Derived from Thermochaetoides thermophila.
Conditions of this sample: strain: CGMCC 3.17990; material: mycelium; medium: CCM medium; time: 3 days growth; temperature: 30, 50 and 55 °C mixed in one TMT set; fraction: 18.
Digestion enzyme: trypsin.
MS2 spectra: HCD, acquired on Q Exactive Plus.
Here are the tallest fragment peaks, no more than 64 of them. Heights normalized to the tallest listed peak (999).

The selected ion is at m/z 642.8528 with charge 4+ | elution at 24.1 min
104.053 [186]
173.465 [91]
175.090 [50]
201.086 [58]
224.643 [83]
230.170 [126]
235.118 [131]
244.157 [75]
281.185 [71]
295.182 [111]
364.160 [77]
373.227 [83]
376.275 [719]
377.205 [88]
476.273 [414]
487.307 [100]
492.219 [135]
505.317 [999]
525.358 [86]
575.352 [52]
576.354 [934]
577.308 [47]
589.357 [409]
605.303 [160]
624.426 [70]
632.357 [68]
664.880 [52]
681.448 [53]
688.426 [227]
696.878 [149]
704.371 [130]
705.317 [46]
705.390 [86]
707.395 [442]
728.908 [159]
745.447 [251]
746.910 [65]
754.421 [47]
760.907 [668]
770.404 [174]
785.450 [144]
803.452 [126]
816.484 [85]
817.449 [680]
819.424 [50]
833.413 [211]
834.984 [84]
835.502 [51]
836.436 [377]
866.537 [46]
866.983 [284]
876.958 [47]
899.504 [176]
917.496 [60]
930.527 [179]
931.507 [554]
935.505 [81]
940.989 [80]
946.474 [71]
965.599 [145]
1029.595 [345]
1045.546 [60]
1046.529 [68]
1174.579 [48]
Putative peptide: (tmt)-M(ox)VLVGAGGVPHEQLVEMAEK(tmt)
Probability correct: 0.99
Calculated mass: 2567.3857 Da | Mass error: -1.4 ppm | Intensity explained: 82% | Source protein: mitochondrial processing peptidase (CTHT_0055060, G0SBW8) | Position in protein: 260-279 | Protein's organism: Chaetomium thermophilum | Measured neutral mass: 2567.382 Da | Residues whose order the peaks leave open: P10-H11
Matched peaks:
104.053 [186] <M immonium>
173.465 [91] <n/a>
175.090 [50] <n/a>
201.086 [58] <int AE>
224.643 [83] <n/a>
230.170 [126] <whole tag>
235.118 [131] <int PH>
244.157 [75] <y2-H2O++>
281.185 [71] <n/a>
295.182 [111] <n/a>
364.160 [77] <int PHE>
373.227 [83] <n/a>
376.275 [719] <y1+>
377.205 [88] <b1+>
476.273 [414] <b2+>
487.307 [100] <y2-H2O+>
492.219 [135] <int PHEQ>
505.317 [999] <y2+>
525.358 [86] <b3-CH4SO+>
575.352 [52] <n/a>
576.354 [934] <y3+>
577.308 [47] <n/a>
589.357 [409] <b3+>
605.303 [160] <int PHEQL>
624.426 [70] <b4-CH4SO+>
632.357 [68] <b11++>
664.880 [52] <n/a>
681.448 [53] <b5-CH4SO+>
688.426 [227] <b4+>
696.878 [149] <b12++>
704.371 [130] <int PHEQLV>
705.317 [46] <n/a>
705.390 [86] <n/a>
707.395 [442] <y4+>
728.908 [159] <n/a>
745.447 [251] <b5+>
746.910 [65] <n/a>
754.421 [47] <n/a>
760.907 [668] <b13++>
770.404 [174] <y11++>
785.450 [144] <n/a>
803.452 [126] <n/a>
816.484 [85] <b6+>
817.449 [680] <b14++>
819.424 [50] <n/a>
833.413 [211] <n/a>
834.984 [84] <n/a>
835.502 [51] <n/a>
836.436 [377] <y5+>
866.537 [46] <n/a>
866.983 [284] <b15++>
876.958 [47] <y14++>
899.504 [176] <n/a>
917.496 [60] <y6-H2O+>
930.527 [179] <b8+>
931.507 [554] <b16++>
935.505 [81] <y6+>
940.989 [80] <y16++>
946.474 [71] <n/a>
965.599 [145] <b9-CH4SO+>
1029.595 [345] <b9+>
1045.546 [60] <n/a>
1046.529 [68] <n/a>
1174.579 [48] <n/a>